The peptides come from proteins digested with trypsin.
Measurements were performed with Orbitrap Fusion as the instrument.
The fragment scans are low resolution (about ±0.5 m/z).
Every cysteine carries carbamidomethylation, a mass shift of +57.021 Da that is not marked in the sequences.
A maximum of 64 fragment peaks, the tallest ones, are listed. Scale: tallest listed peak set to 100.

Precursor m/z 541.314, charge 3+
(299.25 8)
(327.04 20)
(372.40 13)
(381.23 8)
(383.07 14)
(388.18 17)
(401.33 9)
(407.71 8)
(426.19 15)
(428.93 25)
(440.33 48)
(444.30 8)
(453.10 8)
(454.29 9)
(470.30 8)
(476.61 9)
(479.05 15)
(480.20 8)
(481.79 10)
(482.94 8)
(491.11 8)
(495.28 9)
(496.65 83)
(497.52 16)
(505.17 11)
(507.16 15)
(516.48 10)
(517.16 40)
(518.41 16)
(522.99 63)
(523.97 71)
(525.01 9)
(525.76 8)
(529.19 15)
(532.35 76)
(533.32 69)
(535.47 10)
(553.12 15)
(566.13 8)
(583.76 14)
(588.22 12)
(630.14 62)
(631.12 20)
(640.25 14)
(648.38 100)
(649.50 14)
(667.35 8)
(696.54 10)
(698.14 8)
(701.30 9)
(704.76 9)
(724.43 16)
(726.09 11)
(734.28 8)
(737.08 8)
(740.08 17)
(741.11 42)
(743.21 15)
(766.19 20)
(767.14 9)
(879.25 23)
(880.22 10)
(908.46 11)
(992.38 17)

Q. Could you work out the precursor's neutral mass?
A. 1620.920 Da, which is the difference m/z − 1.00728 multiplied by 3.

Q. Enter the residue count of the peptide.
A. 16 amino acid residues.

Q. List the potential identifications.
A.
1. AAALPEGGVLLLENVR: near certain

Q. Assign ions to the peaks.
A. 327.04: b4; 388.18: y3; 440.33: b10 2+; 496.65: b11 2+; 507.16: y9 2+; 517.16: y4; 553.12: b6 or b12 2+; 630.14: y5; 631.12: y5 13C; 648.38: y12 2+; 704.76: y13 2+; 724.43: b15 2+; 743.21: y6; 766.19: b9; 767.14: b9 13C; 879.25: b10; 880.22: b10 13C; 992.38: b11

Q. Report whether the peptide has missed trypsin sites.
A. No.